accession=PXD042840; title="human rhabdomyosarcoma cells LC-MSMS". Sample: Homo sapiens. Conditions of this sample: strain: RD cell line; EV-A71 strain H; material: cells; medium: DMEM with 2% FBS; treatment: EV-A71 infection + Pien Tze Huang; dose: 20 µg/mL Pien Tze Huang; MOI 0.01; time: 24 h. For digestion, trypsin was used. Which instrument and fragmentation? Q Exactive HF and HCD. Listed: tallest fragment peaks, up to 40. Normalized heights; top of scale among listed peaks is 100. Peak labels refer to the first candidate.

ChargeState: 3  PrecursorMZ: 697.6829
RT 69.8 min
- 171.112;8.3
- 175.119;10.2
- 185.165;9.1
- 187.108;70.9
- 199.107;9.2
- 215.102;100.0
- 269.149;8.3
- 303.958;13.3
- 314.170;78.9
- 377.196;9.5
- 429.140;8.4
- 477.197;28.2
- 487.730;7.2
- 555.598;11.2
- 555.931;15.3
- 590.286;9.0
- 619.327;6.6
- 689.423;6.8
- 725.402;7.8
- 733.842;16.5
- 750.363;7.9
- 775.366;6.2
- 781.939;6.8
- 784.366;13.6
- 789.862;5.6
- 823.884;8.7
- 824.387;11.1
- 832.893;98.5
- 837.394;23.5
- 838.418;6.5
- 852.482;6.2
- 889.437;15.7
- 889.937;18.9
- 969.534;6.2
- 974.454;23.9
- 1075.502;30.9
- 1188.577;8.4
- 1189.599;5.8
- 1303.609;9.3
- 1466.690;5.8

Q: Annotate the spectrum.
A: 175.119 y1 +R, 377.196 y3 +AM, 619.327 y5 +LE, 750.363 y6 +M, 837.394 y7 +S, 974.454 y8 +H, 487.730 y8^2+, 1075.502 y9 +T, 1188.577 y10 +I, 1303.609 y11 +D, 733.842 y12^2+ +Y, 784.366 y13^2+ +T, 832.893 y14^2+ +P, 889.437 y15^2+ +L, 215.102 b2 +DV, 314.170 b3 +V, 775.366 y13-H2O^2+, 823.884 y14-H2O^2+, 187.108 a2, 171.112 internal PT-CO, 199.107 internal PT, 477.197 internal PTYD, 590.286 internal PTYDI, 824.387 y14-H2O^2+ isotope, 889.937 y15^2+ isotope

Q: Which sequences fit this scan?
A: DVVLPTYDITHSMLEAMR - 0.99